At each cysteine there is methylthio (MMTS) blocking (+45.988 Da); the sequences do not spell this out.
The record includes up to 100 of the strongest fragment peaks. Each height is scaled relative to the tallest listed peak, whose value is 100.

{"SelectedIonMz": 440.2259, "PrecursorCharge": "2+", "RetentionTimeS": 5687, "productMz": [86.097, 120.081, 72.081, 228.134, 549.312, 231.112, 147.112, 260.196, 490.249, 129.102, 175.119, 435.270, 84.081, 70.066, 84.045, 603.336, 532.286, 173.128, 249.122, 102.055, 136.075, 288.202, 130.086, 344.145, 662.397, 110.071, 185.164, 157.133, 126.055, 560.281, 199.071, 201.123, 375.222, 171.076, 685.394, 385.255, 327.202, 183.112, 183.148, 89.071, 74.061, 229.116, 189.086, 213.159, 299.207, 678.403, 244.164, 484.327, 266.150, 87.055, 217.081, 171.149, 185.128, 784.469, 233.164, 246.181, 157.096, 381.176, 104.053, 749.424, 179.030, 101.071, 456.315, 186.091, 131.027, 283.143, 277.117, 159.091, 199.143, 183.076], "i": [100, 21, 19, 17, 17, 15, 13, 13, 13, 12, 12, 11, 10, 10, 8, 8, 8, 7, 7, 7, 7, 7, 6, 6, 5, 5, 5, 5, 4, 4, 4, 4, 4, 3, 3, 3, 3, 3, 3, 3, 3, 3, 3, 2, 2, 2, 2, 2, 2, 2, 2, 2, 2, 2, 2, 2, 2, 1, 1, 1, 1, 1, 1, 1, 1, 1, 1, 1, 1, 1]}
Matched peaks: 84.045 E-H2O immonium, 84.081 K-NH3 immonium, 86.097 L/I immonium, 102.055 a1, 120.081 F immonium, 129.102 y1-H2O, 130.086 y1-NH3, 147.112 y1, 201.123 int LD-CO, 229.116 int LD, 249.122 a2, 260.196 y2, 277.117 b2, 344.145 int LDD, 375.222 y3, 490.249 y4, 603.336 y5
Plausible peptides:
#1 EFLDDLK, probability 0.98
Modified residues: none
Molecular formula: C40H62N8O14
Calculated monoisotopic mass: 878.4385 Da
Share of listed intensity explained: 50%
Cleavages seen: 5 of 6
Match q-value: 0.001

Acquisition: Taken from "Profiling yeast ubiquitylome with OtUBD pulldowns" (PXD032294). The sample was prepared from Saccharomyces cerevisiae. Conditions of this sample: material: whole cell lysate, affinity pulldown eluate; medium: YPD; time: mid-exponential phase. Enzyme: trypsin. Measurements were performed with Q Exactive as the instrument.